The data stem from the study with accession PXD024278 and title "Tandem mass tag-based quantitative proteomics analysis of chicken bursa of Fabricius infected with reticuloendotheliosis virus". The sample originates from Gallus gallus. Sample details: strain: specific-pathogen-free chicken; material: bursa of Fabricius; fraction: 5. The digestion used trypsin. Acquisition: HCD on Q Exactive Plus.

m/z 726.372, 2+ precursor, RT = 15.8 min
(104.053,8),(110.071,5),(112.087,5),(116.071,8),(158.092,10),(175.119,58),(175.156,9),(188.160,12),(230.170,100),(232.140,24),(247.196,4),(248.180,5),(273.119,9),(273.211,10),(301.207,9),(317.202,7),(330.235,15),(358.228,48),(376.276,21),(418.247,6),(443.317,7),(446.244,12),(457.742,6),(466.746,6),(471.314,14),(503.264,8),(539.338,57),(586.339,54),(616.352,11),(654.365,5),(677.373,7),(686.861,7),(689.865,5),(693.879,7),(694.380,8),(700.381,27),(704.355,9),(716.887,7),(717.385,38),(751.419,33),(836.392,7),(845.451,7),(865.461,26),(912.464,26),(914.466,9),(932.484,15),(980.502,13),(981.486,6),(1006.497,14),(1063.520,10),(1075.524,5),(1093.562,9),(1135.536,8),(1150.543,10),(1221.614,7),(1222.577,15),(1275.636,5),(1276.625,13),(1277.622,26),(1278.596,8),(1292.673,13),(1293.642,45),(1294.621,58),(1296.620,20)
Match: (+229.16)-SEGLTQSMVDR, 99%
Mods: a TMT 6/10/11-plex tag on the N-terminus; Chemical formula: C56[13C]4H103N16[15N]O22S; Monoisotopic mass: 1450.7289 Da; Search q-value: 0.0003; Source protein: KAT8 regulatory NSL complex subunit 3 (KANSL3, H9L0K6); Precursor neutral mass: 1450.729 Da; Order not shown by the fragments: T5-Q6, V9-D10
Fragment annotation:
| m/z | ion |
|---|---|
| 104.053 | imm. M |
| 112.087 | imm. R-NH3 |
| 158.092 | y(1)-NH3 |
| 175.119 | y(1) |
| 230.170 | tag ion |
| 273.119 | y(2)-NH3 |
| 317.202 | b(1) |
| 418.247 | a(2) |
| 446.244 | b(2) |
| 503.264 | b(3) |
| 616.352 | b(4) |
| 836.392 | y(7) |
| 845.451 | b(6) |
| 914.466 | b(7)-H2O |
| 932.484 | b(7) |
| 1006.497 | y(9) |
| 1063.520 | b(8) |
| 1135.536 | y(10) |
| 1277.622 | b(10) |
Likely interfering peptide: (+229.16)-QIDNPDYK(+229.16) [z=2] - y(1) 376.276, b(2) 471.314, y(2) 539.338, b(3) 586.339, y(3) 654.365, b(4) 700.381, y(4) 751.419, y(5) 865.461, b(6) 912.464, b(7) 1075.524